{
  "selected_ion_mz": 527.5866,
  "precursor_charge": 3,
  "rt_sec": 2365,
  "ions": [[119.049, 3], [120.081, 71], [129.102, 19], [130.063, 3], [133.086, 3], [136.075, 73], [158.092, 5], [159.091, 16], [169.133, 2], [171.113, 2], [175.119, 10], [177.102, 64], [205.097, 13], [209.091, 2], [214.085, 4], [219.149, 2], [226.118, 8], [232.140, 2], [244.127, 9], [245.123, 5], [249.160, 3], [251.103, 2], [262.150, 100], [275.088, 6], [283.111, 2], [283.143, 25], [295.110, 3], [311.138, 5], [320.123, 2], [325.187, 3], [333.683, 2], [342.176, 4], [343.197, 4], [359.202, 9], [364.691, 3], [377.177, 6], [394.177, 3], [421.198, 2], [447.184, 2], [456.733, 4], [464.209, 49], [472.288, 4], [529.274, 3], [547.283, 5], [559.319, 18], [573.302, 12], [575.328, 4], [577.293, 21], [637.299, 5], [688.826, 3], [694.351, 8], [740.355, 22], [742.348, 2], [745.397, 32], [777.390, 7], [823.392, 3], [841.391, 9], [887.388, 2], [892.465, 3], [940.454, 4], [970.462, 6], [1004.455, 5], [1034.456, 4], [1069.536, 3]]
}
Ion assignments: [(175.12, "y1"), (262.15, "y2"), (377.18, "y3"), (464.21, "y4"), (577.29, "y5"), (740.36, "y6"), (887.39, "y7"), (1034.46, "y8"), (688.83, "y11++"), (205.10, "b2"), (320.12, "b3"), (547.28, "b5"), (694.35, "b6"), (841.39, "b7"), (421.20, "b7++"), (1004.46, "b8"), (158.09, "y1-NH3"), (245.12, "y2-NH3"), (447.18, "y4-NH3"), (823.39, "y7-CH4SO"), (970.46, "y8-CH4SO"), (529.27, "b5-H2O"), (777.39, "b7-CH4SO"), (940.45, "b8-CH4SO"), (177.10, "a2"), (244.13, "int. DK"), (295.11, "int. FM[Oxidation]"), (343.20, "int. DKV"), (394.18, "int. VFM[Oxidation]"), (120.08, "imm(F)"), (136.08, "imm(Y)")]
Proposed peptide: GFDKVFM[Oxidation]YLSDSR (0.99)
Modifications: oxidation on M7
Elemental formula: C71H105N17O22S
Theoretical neutral mass: 1579.7341 Da
Taxon: Homo sapiens
Precursor neutral mass: 1579.738 Da

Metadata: The origin of the sample is Homo sapiens. Sample conditions: material: urine; clinical group: healthy; extract: protein fraction (ultrafiltration retentate, digested); fraction: fraction 6; method: LC-MS/MS, Q Exactive. Fragmentation was carried out by HCD.